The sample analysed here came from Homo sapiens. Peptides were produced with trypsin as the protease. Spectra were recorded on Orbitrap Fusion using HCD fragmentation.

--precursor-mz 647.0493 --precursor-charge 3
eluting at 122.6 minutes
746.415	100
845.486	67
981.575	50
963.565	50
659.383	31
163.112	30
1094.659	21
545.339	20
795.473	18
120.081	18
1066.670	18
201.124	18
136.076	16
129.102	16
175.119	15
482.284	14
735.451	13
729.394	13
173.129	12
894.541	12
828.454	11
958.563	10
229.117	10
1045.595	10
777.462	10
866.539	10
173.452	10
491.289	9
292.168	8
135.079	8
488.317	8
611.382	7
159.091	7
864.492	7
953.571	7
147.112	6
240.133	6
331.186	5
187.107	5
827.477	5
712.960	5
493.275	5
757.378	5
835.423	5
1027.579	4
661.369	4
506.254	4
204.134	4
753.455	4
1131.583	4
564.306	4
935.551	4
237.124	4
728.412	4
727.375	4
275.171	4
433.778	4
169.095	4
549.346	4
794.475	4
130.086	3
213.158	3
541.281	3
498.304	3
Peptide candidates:
#1 VELRLPSVSIVSNGSLIR | 99%
Calculated monoisotopic mass: 1938.1262 Da
Error: -0.1 ppm
Measured neutral mass: 1938.126 Da
Explained peaks: 169.095 is internal SV-H2O, 175.119 is y1, 187.107 is internal SV, 201.124 is a2, 213.158 is internal IV, 229.117 is b2, 482.284 is b9-H2O++, 488.317 is y4, 491.289 is b9++, 498.304 is b4, 545.339 is y5, 611.382 is b5, 659.383 is y6, 728.412 is y7-H2O, 729.394 is y7-NH3, 746.415 is y7, 777.462 is b7-H2O, 795.473 is b7, 827.477 is y8-H2O, 828.454 is y8-NH3, 845.486 is y8, 894.541 is b8, 953.571 is a9, 958.563 is y9, 963.565 is b9-H2O, 981.575 is b9, 1027.579 is y10-H2O, 1045.595 is y10, 1094.659 is b10